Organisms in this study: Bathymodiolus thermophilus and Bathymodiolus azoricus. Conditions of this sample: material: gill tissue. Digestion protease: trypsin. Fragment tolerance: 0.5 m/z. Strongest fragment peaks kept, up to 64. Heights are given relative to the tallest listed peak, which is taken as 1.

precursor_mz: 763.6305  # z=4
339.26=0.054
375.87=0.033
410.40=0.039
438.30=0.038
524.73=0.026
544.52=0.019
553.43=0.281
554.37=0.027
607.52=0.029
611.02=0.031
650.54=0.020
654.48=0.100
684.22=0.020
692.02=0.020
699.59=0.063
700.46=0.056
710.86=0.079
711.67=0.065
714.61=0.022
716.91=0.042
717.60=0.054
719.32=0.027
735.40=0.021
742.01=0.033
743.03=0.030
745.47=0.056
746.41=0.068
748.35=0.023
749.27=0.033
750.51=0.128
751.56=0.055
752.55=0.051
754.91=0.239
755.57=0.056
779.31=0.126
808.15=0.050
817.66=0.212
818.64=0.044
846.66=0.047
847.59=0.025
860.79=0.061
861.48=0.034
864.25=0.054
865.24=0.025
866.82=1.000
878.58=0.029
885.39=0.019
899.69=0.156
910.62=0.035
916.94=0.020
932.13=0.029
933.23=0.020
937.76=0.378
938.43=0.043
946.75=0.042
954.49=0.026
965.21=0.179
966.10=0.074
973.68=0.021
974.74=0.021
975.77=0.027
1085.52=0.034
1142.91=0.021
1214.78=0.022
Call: QINVFDGETVEKGDVISDGPSNPHDILR
Estimated confidence: 0.99
Mods: none | Calculated monoisotopic mass: 3050.4945 Da | Precursor mass error: -0.5 ppm | Intensity explained: 57% | Precursor neutral mass: 3050.493 Da
Peak identities: 866.82 -> y24(3+) | 937.76 -> y26(3+) | 553.43 -> y10(2+) | 817.66 -> y23(3+) | 965.21 -> b18-H2O(2+) | 899.69 -> y25(3+) | 750.51 -> y6 | 779.31 -> y22(3+) | 654.48 -> y12(2+) | 751.56 -> y6 iso1 | 339.26 -> b3-NH3 | 438.30 -> b4-NH3 | 910.62 -> y17(2+)